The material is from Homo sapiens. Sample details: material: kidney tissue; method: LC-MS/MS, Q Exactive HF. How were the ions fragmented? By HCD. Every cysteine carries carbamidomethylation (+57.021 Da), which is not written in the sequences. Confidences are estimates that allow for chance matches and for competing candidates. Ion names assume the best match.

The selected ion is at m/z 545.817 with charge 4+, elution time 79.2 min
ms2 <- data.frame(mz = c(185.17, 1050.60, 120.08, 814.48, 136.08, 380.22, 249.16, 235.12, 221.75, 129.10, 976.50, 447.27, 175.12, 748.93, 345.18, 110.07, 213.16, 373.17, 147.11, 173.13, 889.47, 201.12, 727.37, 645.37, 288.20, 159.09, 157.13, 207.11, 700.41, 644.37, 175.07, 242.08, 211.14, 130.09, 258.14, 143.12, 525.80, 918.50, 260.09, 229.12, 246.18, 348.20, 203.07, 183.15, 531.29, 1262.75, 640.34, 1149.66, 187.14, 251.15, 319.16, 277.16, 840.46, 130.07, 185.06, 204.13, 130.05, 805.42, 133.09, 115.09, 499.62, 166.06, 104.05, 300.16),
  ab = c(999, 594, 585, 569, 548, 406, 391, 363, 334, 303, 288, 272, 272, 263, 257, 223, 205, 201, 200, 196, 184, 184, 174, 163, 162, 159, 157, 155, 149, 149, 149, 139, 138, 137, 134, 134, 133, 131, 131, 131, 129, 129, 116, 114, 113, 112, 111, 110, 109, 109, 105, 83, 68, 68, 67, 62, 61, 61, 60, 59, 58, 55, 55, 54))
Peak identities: 147.11: y1 +K, 246.18: y2 +V, 640.34: y5 +HQE, 727.37: y6 +S, 840.46: y7 +L, 1050.60: y9 +PL, 525.80: y9^2, 1149.66: y10 +V, 1262.75: y11 +L, 700.41: y12^2 +H, 748.93: y13^2 +P, 499.62: y13^3, 213.16: b2 +VI, 918.50: b9, 129.10: y1-18, 130.09: y1-17, 185.17: a2, 242.08: int. DSG-18, 258.14: int. SGI, 260.09: int. DSG, 348.20: int. PHL, 373.17: int. IDSG, 447.27: int. IVPH, 110.07: imm(H)
Peptide: VIDSGIVPHLVPLLSHQEVK
Probability: 99%
Lower-ranked matches: none close
Modifications: none
Elemental formula: C100H166N26O28
Theoretical neutral mass: 2179.2365 Da
Intensity explained: 41%
Source protein: Importin subunit alpha-3 (KPNA4, O00629)
Protein's organism: Homo sapiens